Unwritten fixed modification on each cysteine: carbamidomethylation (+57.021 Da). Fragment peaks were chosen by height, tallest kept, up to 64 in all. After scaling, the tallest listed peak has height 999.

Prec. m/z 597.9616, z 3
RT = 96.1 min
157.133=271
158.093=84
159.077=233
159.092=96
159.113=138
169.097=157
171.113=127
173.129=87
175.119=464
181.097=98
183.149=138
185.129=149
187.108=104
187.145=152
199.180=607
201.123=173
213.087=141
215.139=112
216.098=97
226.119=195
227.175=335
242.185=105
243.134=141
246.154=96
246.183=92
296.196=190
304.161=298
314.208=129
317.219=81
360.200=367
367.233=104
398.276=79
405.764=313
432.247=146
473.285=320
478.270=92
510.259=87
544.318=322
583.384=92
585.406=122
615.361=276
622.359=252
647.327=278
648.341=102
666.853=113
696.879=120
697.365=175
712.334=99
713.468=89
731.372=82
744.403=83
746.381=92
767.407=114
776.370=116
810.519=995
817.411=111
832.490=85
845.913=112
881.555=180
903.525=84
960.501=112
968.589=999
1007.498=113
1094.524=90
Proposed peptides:
1) TGGDEFMVLLPGRDER | 0.90
Modified residues: none
Chemical formula: C76H122N22O26S
Calculated monoisotopic mass: 1790.8621 Da
Intensity explained: 15%
Backbone bonds with an ion: 8 of 15
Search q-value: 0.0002
Order not fixed by the main ion series: F6-V8, L9-D14
Peaks accounted for: 175.119 = y1 | 304.161 = y2 | 478.270 = y8++ | 666.853 = y11++ | 731.372 = y12++ | 817.411 = y14++ | 845.913 = y15++ | 159.077 = b2 | 216.098 = b3 | 158.093 = y1-NH3 | 712.334 = y6-NH3
Probable second peptide in the scan: IKLEVVSLDDKYAPAEAAINAR (4+), giving 242.185 = b2 | 246.154 = y2 | 360.200 = y3 | 473.285 = y4 | 544.318 = y5 | 583.384 = b5 | 615.361 = y6 | 744.403 = y7

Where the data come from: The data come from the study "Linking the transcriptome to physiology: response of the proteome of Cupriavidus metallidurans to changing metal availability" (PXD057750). The specimen is from Cupriavidus metallidurans CH34. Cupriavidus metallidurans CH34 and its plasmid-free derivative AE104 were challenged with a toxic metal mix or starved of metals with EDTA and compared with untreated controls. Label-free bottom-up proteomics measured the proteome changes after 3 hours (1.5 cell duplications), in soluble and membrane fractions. Enzyme used for proteolysis: trypsin. The spectra come from Orbitrap Exploris 480, and fragmentation was by HCD.